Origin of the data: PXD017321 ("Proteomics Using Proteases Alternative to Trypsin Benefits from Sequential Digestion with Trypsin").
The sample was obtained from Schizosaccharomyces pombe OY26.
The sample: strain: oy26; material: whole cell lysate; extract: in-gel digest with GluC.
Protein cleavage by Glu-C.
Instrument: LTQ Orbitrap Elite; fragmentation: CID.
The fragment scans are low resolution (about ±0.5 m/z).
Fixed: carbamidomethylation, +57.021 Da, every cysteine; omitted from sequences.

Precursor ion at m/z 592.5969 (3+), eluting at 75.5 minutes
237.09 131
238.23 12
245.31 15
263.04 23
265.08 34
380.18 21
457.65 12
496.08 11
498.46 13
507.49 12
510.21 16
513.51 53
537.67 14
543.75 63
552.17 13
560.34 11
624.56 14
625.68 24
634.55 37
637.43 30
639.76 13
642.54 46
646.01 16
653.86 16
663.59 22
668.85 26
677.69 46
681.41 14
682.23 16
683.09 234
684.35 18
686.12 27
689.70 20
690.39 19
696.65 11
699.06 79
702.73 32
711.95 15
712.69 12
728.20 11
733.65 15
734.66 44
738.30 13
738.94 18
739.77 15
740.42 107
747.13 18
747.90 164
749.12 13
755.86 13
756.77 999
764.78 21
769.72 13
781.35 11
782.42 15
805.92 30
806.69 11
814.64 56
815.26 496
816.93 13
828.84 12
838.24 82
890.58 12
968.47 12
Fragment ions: {"y2": 263.04, "y11(2+)": 642.54, "y12(2+)": 699.06, "y13(2+)": 756.77, "y14(2+)": 838.24, "b2": 265.08, "b3": 380.18, "b14(2+)": 815.26, "b14-18(2+)": 805.92, "a2": 237.09}
Possible identities:
1) TYDIMKRGLGMSCDE 99%
Chemical formula: C72H118N20O26S3; Monoisotopic mass: 1774.7688 Da; Bonds covered: 6 of 14; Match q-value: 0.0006; Residues the ladder does not order: M5-C13